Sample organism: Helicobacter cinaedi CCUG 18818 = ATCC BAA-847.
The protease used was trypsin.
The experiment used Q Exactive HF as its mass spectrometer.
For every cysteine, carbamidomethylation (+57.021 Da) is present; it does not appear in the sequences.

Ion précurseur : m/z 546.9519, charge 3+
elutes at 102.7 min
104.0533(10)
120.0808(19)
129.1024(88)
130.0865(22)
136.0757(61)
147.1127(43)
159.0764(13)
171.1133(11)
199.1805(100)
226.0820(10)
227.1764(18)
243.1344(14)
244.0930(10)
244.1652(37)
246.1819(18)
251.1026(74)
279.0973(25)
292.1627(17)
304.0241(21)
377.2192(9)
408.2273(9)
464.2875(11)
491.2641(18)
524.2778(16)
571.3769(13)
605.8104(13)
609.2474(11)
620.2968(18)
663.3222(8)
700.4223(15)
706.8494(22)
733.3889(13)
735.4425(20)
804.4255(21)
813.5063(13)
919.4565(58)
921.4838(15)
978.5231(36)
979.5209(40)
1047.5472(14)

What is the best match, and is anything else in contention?
  LLSDYKDAIENMVK: confident

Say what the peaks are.
104.0533  M immonium
129.1024  y1-18
130.0865  y1-17
136.0757  Y immonium
147.1127  y1
199.1805  a2
226.0820  internal-EN-18
227.1764  b2
243.1344  internal-IE
244.0930  internal-EN
246.1819  y2
251.1026  internal-DY-28
279.0973  internal-DY
292.1627  internal-YK
377.2192  y3
491.2641  y4
524.2778  y9^2
605.8104  y10^2
663.3222  y11^2
733.3889  y6
804.4255  y7
919.4565  y8
1047.5472  y9

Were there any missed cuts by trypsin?
1 in total, after K6.

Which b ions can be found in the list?
b2.